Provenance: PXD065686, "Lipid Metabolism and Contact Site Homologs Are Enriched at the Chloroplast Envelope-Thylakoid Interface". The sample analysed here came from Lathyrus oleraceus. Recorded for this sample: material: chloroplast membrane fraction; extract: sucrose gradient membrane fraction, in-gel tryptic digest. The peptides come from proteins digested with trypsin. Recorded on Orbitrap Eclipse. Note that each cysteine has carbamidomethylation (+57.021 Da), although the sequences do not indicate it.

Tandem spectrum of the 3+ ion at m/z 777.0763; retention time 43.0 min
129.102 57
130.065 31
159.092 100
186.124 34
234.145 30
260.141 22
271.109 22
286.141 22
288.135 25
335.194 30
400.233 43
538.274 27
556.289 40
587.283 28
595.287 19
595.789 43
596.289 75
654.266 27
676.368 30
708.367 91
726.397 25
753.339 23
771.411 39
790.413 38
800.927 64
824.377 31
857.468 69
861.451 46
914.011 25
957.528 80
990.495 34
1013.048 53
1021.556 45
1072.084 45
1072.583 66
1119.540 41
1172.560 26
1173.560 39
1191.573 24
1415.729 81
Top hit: WTQSLLGKPAKEEANGGNLTSK - very high, 99%
Modified residues: none | Formula: C101H165N29O34 | Monoisotopic mass: 2328.2074 Da | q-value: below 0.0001 | Measured neutral mass: 2328.207 Da | Order not shown by the fragments: G7-K8, P9-K11, G16-L19, S21-K22
Peak assignments: imm. W (159.092), y14^2+ (708.367), y14 (1415.729), y19^2+ (957.528), y17^2+ (857.468), y21^2+ iso1 (1072.583), y16^2+ (800.927), y1-18 (129.102), y20-17^2+ (1013.048), y9 (861.451), y20^2+ (1021.556), y21^2+ (1072.084), y11 (1119.540), parent-17^3+ (771.411), y8 (790.413), int. GK (186.124), y10 (990.495), y7 (676.368), y3 (335.194), y2 (234.145), b2 (288.135), y18^2+ (914.011), a2 (260.141)